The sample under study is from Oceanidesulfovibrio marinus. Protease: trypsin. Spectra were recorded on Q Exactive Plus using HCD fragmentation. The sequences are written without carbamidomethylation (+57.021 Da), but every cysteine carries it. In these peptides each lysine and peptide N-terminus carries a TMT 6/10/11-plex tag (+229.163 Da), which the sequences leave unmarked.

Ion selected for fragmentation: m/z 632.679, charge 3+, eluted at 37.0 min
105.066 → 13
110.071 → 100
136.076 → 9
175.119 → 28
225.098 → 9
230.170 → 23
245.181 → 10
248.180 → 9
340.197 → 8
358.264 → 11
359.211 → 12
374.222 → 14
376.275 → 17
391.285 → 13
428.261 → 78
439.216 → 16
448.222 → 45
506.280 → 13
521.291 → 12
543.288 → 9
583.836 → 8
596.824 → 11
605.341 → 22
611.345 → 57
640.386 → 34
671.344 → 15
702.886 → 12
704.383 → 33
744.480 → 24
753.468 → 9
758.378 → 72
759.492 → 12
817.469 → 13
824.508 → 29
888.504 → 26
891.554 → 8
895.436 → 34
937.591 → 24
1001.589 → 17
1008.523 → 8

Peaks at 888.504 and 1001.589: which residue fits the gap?
The difference is 113.085, which corresponds to leucine or isoleucine (L/I), residue mass 113.084.

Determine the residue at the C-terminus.
R, arginine.

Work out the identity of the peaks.
y1 +R = 175.119; y4 +GPV = 428.261; y5 +D = 543.288; y6 +Q = 671.344; y7 +S = 758.378; y8 +H = 895.436; y8++ = 448.222; y9 +L = 1008.523; y11++ +IA = 596.824; b4 = 704.383; b5 +I = 817.469; b6 +A = 888.504; b7 +L = 1001.589; y8-H2O++ = 439.216; b4-CH4SO = 640.386; b5-CH4SO = 753.468; b6-CH4SO = 824.508; b7-CH4SO = 937.591; parent-CH4SO+++ = 611.345; int. HS = 225.098; immonium H = 110.071; intact tag = 230.170

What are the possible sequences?
M(+15.99)VLDIALHSQDGPVR (very high)

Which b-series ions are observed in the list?
b4, b5, b6 and b7.

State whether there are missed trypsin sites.
None present.